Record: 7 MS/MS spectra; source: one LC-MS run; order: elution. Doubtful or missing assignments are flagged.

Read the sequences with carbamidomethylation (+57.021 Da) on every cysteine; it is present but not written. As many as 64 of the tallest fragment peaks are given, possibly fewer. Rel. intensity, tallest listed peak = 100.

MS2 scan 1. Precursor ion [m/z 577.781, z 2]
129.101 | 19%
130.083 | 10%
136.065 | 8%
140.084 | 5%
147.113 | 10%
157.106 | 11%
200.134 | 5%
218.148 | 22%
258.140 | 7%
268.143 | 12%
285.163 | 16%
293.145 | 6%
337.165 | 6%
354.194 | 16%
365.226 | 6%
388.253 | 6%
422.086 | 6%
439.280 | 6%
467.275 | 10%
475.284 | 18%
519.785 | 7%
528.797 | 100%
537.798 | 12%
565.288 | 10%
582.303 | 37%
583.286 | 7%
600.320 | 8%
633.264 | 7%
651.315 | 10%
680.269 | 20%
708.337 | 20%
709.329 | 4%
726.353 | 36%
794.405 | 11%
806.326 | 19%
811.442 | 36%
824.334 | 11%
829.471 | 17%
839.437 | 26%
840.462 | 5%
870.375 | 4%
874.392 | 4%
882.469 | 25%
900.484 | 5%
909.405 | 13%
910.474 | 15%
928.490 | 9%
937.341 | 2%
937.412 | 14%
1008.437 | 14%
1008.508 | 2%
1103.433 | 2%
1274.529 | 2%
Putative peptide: RQS(+79.97)LDSGLAK
Assignment confidence: 0.99
PTMs: phosphorylation on S3 | Backbone bonds with an ion: 6 of 9 | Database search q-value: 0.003 | Stretches of unproven order: R1-Q2, S3-D5
Matched peaks:
129.101 | 19% y1-H2O
130.083 | 10% y1-NH3
136.065 | 8% none
140.084 | 5% none
147.113 | 10% y1
157.106 | 11% none
200.134 | 5% none
218.148 | 22% y2
258.140 | 7% none
268.143 | 12% b2-NH3
285.163 | 16% b2
293.145 | 6% none
337.165 | 6% none
354.194 | 16% b3-H3PO4
365.226 | 6% none
388.253 | 6% y4
422.086 | 6% none
439.280 | 6% none
467.275 | 10% b4-H3PO4
475.284 | 18% y5
519.785 | 7% none
528.797 | 100% parent-H3PO4 2+
537.798 | 12% none
565.288 | 10% none
582.303 | 37% b5-H3PO4
583.286 | 7% none
600.320 | 8% none
633.264 | 7% none
651.315 | 10% none
680.269 | 20% b5
708.337 | 20% none
709.329 | 4% none
726.353 | 36% b7-H3PO4
794.405 | 11% none
806.326 | 19% b7-H2O
811.442 | 36% none
824.334 | 11% b7
829.471 | 17% none
839.437 | 26% b8-H3PO4
840.462 | 5% none
870.375 | 4% y8
874.392 | 4% none
882.469 | 25% none
900.484 | 5% y9-H3PO4
909.405 | 13% none
910.474 | 15% b9-H3PO4
928.490 | 9% none
937.341 | 2% none
937.412 | 14% b8
1008.437 | 14% b9
1008.508 | 2% none
1103.433 | 2% none
1274.529 | 2% none

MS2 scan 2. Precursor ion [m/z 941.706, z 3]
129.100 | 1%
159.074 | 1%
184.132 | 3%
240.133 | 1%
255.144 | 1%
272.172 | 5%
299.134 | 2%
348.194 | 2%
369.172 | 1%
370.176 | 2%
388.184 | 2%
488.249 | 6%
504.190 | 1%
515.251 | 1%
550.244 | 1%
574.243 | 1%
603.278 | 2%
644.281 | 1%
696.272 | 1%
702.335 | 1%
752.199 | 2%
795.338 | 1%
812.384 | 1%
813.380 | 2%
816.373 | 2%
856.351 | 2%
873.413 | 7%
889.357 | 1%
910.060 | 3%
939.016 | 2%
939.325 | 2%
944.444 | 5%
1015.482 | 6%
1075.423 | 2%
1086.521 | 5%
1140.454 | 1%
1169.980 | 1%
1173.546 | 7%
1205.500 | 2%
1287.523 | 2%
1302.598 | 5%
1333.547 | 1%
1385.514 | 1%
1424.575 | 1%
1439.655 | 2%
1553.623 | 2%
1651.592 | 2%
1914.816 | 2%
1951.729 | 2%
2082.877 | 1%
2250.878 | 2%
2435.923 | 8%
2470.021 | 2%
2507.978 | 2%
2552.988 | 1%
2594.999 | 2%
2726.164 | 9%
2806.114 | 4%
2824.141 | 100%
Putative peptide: SAASAGETSDEAQVES(+79.97)DGEKEDSDNSK
Assignment confidence: 0.40
Other contenders: SAASAGETS(+79.97)DEAQVESDGEKEDSDNSK (0.10); SAASAGET(+79.97)SDEAQVESDGEKEDSDNSK (0.05); none of these (0.45)
Matched peaks, assuming the first:
129.100 | 1% none
159.074 | 1% b2
184.132 | 3% none
240.133 | 1% none
255.144 | 1% none
272.172 | 5% none
299.134 | 2% b4-H2O
348.194 | 2% y3
369.172 | 1% none
370.176 | 2% b5-H2O
388.184 | 2% b5
488.249 | 6% none
504.190 | 1% none
515.251 | 1% none
550.244 | 1% y5
574.243 | 1% b7
603.278 | 2% none
644.281 | 1% none
696.272 | 1% none
702.335 | 1% none
752.199 | 2% none
795.338 | 1% none
812.384 | 1% none
813.380 | 2% none
816.373 | 2% none
856.351 | 2% none
873.413 | 7% none
889.357 | 1% none
910.060 | 3% none
939.016 | 2% none
939.325 | 2% none
944.444 | 5% none
1015.482 | 6% none
1075.423 | 2% none
1086.521 | 5% none
1140.454 | 1% none
1169.980 | 1% none
1173.546 | 7% none
1205.500 | 2% b13
1287.523 | 2% b14-NH3
1302.598 | 5% none
1333.547 | 1% none
1385.514 | 1% none
1424.575 | 1% none
1439.655 | 2% none
1553.623 | 2% none
1651.592 | 2% none
1914.816 | 2% none
1951.729 | 2% none
2082.877 | 1% none
2250.878 | 2% none
2435.923 | 8% y22
2470.021 | 2% none
2507.978 | 2% none
2552.988 | 1% none
2594.999 | 2% none
2726.164 | 9% none
2806.114 | 4% none
2824.141 | 100% none

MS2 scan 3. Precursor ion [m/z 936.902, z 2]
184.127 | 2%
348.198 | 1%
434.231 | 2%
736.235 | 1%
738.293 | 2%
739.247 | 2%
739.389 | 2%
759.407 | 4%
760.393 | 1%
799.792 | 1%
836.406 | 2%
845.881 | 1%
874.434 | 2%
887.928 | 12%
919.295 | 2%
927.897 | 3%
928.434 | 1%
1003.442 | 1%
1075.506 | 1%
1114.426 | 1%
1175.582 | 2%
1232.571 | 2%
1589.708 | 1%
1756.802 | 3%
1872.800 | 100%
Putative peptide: KGSS(+79.97)NSGTAEDAEAEAIR
Assignment confidence: 0.20
Other contenders: KGS(+79.97)SNSGTAEDAEAEAIR (0.20); KGSSNS(+79.97)GTAEDAEAEAIR (0.20); none of these (0.40)
Matched peaks, assuming the first:
184.127 | 2% none
348.198 | 1% none
434.231 | 2% none
736.235 | 1% none
738.293 | 2% none
739.247 | 2% none
739.389 | 2% none
759.407 | 4% y7
760.393 | 1% none
799.792 | 1% none
836.406 | 2% none
845.881 | 1% none
874.434 | 2% y8
887.928 | 12% parent-H3PO4 2+
919.295 | 2% none
927.897 | 3% parent-H2O 2+
928.434 | 1% none
1003.442 | 1% none
1075.506 | 1% none
1114.426 | 1% b11
1175.582 | 2% none
1232.571 | 2% y12
1589.708 | 1% y16-H3PO4
1756.802 | 3% none
1872.800 | 100% parent

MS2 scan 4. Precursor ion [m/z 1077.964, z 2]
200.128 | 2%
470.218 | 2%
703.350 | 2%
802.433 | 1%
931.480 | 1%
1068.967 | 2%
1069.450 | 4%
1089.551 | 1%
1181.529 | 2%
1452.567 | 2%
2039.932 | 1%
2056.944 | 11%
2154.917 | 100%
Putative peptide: APTAES(+79.97)NGNGSSAEVEEQVAK
Assignment confidence: 0.45
Other contenders: APTAESNGNGS(+79.97)SAEVEEQVAK (0.40); none of these (0.15)
Matched peaks, assuming the first:
200.128 | 2% none
470.218 | 2% b5
703.350 | 2% y6
802.433 | 1% y7
931.480 | 1% y8
1068.967 | 2% parent-H2O 2+
1069.450 | 4% parent-NH3 2+
1089.551 | 1% y10
1181.529 | 2% none
1452.567 | 2% b15
2039.932 | 1% none
2056.944 | 11% none
2154.917 | 100% parent

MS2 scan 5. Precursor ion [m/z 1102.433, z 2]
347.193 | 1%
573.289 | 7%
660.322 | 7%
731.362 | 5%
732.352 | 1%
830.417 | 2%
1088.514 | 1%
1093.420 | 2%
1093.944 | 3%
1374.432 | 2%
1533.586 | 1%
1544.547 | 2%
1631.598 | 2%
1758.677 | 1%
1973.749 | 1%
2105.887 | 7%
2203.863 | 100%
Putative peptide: MVGSAGSES(+79.97)DDEEVASPEAEK
Assignment confidence: 0.40
Other contenders: MVGSAGS(+79.97)ESDDEEVASPEAEK (0.40); MVGS(+79.97)AGSESDDEEVASPEAEK (0.05)
Matched peaks, assuming the first:
347.193 | 1% y3
573.289 | 7% y5
660.322 | 7% y6
731.362 | 5% y7
732.352 | 1% none
830.417 | 2% y8
1088.514 | 1% y10
1093.420 | 2% parent-H2O 2+
1093.944 | 3% none
1374.432 | 2% b13
1533.586 | 1% b16-H3PO4
1544.547 | 2% b15
1631.598 | 2% b16
1758.677 | 1% y16
1973.749 | 1% y19
2105.887 | 7% none
2203.863 | 100% parent

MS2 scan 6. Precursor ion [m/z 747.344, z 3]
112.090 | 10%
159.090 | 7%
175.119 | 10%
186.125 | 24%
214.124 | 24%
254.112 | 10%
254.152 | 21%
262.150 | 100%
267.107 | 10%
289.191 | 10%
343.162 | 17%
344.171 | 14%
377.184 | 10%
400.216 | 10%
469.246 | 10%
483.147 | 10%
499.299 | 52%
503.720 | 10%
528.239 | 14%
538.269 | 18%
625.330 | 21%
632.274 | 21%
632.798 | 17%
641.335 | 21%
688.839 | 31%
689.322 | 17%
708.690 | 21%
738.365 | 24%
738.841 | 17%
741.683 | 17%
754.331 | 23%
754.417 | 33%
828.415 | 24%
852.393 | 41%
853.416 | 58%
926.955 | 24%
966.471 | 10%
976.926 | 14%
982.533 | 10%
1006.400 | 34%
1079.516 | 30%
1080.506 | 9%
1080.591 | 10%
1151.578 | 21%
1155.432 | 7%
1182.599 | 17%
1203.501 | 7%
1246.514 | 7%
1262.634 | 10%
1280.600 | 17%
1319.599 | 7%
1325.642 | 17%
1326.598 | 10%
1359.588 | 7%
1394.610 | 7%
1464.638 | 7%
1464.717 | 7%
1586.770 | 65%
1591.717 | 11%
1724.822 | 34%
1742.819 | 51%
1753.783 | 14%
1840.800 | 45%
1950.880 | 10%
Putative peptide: ASLQSS(+79.97)PILTRPSGSGEDDSR
Assignment confidence: 0.75
Other contenders: ASLQS(+79.97)SPILTRPSGSGEDDSR (0.10); none of these (0.15)
Matched peaks, assuming the first:
112.090 | 10% none
159.090 | 7% none
175.119 | 10% y1
186.125 | 24% none
214.124 | 24% none
254.112 | 10% none
254.152 | 21% b3-H2O
262.150 | 100% y2
267.107 | 10% none
289.191 | 10% none
343.162 | 17% none
344.171 | 14% none
377.184 | 10% y3
400.216 | 10% b4
469.246 | 10% b5-H2O
483.147 | 10% none
499.299 | 52% none
503.720 | 10% none
528.239 | 14% none
538.269 | 18% none
625.330 | 21% none
632.274 | 21% y12 2+
632.798 | 17% none
641.335 | 21% none
688.839 | 31% none
689.322 | 17% none
708.690 | 21% none
738.365 | 24% b14 2+
738.841 | 17% none
741.683 | 17% none
754.331 | 23% none
754.417 | 33% none
828.415 | 24% y16-H3PO4 2+
852.393 | 41% none
853.416 | 58% none
926.955 | 24% none
966.471 | 10% none
976.926 | 14% none
982.533 | 10% none
1006.400 | 34% y10
1079.516 | 30% none
1080.506 | 9% none
1080.591 | 10% none
1151.578 | 21% none
1155.432 | 7% none
1182.599 | 17% none
1203.501 | 7% none
1246.514 | 7% y12-NH3
1262.634 | 10% none
1280.600 | 17% none
1319.599 | 7% none
1325.642 | 17% none
1326.598 | 10% none
1359.588 | 7% y13-NH3
1394.610 | 7% none
1464.638 | 7% none
1464.717 | 7% none
1586.770 | 65% y15
1591.717 | 11% none
1724.822 | 34% none
1742.819 | 51% y17-H3PO4
1753.783 | 14% y16
1840.800 | 45% y17
1950.880 | 10% y18-H2O

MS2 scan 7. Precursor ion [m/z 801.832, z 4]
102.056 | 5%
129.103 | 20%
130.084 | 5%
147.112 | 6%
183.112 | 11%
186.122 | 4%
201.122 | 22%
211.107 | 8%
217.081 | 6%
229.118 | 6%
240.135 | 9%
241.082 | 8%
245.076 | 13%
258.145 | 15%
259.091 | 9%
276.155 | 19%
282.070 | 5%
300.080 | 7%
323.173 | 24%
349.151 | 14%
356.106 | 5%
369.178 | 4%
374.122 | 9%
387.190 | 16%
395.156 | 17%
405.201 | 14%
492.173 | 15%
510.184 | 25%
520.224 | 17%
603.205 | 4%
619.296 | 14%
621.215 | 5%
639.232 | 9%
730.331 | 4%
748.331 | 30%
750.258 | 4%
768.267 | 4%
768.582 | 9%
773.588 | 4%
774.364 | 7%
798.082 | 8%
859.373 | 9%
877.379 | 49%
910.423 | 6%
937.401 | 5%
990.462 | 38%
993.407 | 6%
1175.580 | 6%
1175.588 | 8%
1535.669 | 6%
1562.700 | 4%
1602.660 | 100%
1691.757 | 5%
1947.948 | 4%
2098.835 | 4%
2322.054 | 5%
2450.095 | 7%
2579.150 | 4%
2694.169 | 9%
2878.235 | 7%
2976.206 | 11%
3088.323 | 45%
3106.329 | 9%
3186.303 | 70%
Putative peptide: ELDDLELSNGDGTNEIQEQECS(+79.97)LGDSEK
Assignment confidence: 0.50
Other contenders: ELDDLELSNGDGTNEIQEQECSLGDS(+79.97)EK (0.10); none of these (0.40)
Matched peaks, assuming the first:
102.056 | 5% a1
129.103 | 20% y1-H2O
130.084 | 5% y1-NH3
147.112 | 6% y1
183.112 | 11% none
186.122 | 4% none
201.122 | 22% none
211.107 | 8% none
217.081 | 6% none
229.118 | 6% none
240.135 | 9% none
241.082 | 8% none
245.076 | 13% none
258.145 | 15% y2-H2O
259.091 | 9% none
276.155 | 19% y2
282.070 | 5% none
300.080 | 7% none
323.173 | 24% none
349.151 | 14% none
356.106 | 5% none
369.178 | 4% none
374.122 | 9% none
387.190 | 16% none
395.156 | 17% none
405.201 | 14% none
492.173 | 15% none
510.184 | 25% none
520.224 | 17% none
603.205 | 4% none
619.296 | 14% none
621.215 | 5% none
639.232 | 9% none
730.331 | 4% none
748.331 | 30% none
750.258 | 4% none
768.267 | 4% none
768.582 | 9% none
773.588 | 4% none
774.364 | 7% none
798.082 | 8% none
859.373 | 9% none
877.379 | 49% y8-H3PO4
910.423 | 6% none
937.401 | 5% none
990.462 | 38% none
993.407 | 6% y17-H2O 2+
1175.580 | 6% none
1175.588 | 8% none
1535.669 | 6% none
1562.700 | 4% none
1602.660 | 100% b15
1691.757 | 5% none
1947.948 | 4% none
2098.835 | 4% none
2322.054 | 5% none
2450.095 | 7% none
2579.150 | 4% none
2694.169 | 9% none
2878.235 | 7% none
2976.206 | 11% none
3088.323 | 45% none
3106.329 | 9% none
3186.303 | 70% none

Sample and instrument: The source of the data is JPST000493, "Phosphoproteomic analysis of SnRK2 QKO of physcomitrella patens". Experimental condition: organism: Physcomitrella patens. The protein sample was treated with trypsin for digestion. Acquisition instrument: TripleTOF 5600.